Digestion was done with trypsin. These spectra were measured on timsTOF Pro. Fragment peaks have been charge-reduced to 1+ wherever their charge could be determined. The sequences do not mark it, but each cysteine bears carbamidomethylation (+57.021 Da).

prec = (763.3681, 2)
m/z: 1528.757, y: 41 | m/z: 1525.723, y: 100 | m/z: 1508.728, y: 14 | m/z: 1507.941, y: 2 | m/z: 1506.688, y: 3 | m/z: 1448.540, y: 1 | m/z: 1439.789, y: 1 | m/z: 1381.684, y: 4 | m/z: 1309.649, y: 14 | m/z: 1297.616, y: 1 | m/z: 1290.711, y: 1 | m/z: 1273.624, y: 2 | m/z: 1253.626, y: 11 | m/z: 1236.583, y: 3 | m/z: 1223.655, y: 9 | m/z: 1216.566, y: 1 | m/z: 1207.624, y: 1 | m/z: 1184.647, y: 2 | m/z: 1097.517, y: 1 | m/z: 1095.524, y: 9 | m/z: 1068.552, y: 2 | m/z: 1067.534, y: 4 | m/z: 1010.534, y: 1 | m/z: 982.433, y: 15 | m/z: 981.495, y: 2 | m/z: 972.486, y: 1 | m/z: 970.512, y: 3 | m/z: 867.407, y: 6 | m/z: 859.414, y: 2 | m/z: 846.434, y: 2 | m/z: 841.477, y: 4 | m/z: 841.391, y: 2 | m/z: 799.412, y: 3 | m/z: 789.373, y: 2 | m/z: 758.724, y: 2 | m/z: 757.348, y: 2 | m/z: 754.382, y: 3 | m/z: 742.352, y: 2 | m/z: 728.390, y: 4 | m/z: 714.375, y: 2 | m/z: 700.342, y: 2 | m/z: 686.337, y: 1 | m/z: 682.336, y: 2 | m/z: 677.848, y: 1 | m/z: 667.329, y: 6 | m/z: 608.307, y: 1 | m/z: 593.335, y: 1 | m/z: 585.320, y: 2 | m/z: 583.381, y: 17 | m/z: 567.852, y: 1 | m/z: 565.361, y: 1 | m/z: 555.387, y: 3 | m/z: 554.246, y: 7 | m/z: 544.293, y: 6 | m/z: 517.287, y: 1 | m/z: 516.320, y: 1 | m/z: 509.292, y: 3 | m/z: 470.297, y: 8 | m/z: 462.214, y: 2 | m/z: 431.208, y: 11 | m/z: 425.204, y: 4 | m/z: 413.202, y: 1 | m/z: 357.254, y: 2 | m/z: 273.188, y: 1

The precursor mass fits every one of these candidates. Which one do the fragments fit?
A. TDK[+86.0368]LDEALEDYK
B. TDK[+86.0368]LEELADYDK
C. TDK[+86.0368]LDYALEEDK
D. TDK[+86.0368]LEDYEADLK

A: TDK[+86.0368]LDEALEDYK. Counting the matched b and y ions gives 12 for A, 6 for B, 6 for C and 5 for D.

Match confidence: 0.90
Peak annotations: b3-H2O at 413.202, y3 at 425.204, b3 at 431.208, b4 at 544.293, y4 at 554.246, y5 at 667.329, b7-H2O at 841.391, b7 at 859.414, y7 at 867.407, b8 at 972.486, y8 at 982.433, y9 at 1095.524, b10 at 1216.566, y10 at 1309.649, prec at 1525.723